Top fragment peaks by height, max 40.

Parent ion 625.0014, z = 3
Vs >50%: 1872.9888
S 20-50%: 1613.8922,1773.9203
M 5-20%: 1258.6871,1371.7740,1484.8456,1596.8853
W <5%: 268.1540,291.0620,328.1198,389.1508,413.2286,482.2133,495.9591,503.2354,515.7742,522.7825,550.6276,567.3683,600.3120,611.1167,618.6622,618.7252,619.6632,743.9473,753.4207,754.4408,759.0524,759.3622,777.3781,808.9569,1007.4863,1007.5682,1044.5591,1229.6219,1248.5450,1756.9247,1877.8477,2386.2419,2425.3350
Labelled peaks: 389.1508: b3, 522.7825: y9^2+, 567.3683: y5, 753.4207: y7, 1044.5591: y9, 1258.6871: y10, 1371.7740: y11, 1484.8456: y12, 1596.8853: y13-NH3, 1613.8922: y13, 1756.9247: y14-NH3, 1773.9203: y14, 1872.9888: precursor
First choice: VC[Carbamidomethyl]ELLK[hydroxyisobutyryl]YQGEHGLLK
ID confidence: 90%
Other contenders: n/a
Modifications: carbamidomethylation on C2 and hydroxyisobutyrylation on K6
Chemical formula: C84H137N21O25S
Monoisotopic mass: 1871.9815 Da
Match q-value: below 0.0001
Organism: Mus musculus
Measured neutral mass: 1871.982 Da

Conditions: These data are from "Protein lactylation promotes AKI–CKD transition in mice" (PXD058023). The sample derives from Mus musculus. Sample details: material: kidney. For digestion, trypsin was used. Analysis was carried out on timsTOF Pro. The software merged each recognised isotope cluster into one peak at charge 1.